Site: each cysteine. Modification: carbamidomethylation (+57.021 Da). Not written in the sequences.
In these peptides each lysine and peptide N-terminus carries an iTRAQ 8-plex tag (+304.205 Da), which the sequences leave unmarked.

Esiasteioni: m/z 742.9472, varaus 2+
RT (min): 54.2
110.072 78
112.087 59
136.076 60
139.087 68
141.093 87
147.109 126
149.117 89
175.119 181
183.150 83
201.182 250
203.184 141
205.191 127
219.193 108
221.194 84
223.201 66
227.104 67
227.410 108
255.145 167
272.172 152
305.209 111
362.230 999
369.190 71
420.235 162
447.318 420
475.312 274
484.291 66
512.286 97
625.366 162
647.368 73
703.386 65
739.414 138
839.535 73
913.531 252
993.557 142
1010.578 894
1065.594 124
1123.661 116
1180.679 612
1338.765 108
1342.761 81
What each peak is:
- y1, 175.119
- y2, 272.172
- y6, 703.386
- y8, 913.531
- y9, 1010.578
- y10, 1123.661
- b1, 362.230
- b2, 475.312
- b6, 839.535
- y2-17, 255.145
- y3-17, 369.190
- y9-17, 993.557
- a2, 447.318
- PPLGF internal, 512.286
- imm. R-17, 112.087
Top candidate: GLPPLGFLNPR (99%)
Formula: C63[13C]7H113N18[15N]O16 | Explained intensity: 55% | Bonds covered: 7 of 10 | Neutral mass: 1483.880 Da

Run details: Source species: Capra hircus. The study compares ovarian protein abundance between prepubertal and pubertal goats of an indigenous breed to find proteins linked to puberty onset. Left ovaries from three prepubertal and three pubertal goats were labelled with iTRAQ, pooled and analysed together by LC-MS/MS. Experimental condition: strain: Anhui white goat; material: ovary; itraq mix: prepubertal and pubertal ovaries. Cleaved with trypsin. MS instrument: Q Exactive HF.